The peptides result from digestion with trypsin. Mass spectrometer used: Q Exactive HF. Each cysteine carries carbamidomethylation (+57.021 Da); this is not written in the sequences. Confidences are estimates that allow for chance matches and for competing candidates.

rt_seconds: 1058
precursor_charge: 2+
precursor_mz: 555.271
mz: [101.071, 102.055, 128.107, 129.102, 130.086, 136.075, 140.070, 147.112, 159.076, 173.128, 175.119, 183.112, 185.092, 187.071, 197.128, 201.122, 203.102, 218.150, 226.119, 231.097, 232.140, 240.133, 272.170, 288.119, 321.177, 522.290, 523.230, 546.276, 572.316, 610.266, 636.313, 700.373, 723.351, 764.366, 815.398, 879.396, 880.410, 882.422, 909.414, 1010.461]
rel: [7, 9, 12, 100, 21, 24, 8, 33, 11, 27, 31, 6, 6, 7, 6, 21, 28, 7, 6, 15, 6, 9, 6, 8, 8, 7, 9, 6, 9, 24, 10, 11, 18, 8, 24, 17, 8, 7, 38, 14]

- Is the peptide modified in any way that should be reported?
  No, none to report.

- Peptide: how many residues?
  It has 11 residues.

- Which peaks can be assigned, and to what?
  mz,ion
102.055,Imm-E
129.102,y1-H2O
130.086,y1-NH3
147.112,y1
173.128,a2
183.112,b2-H2O
201.122,b2
240.133,b3-H2O
288.119,int TGE
321.177,y3
523.230,y5
610.266,y6
723.351,y7
909.414,y9
1010.461,y10

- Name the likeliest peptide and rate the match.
  VTGEISSDSSK - high, 99%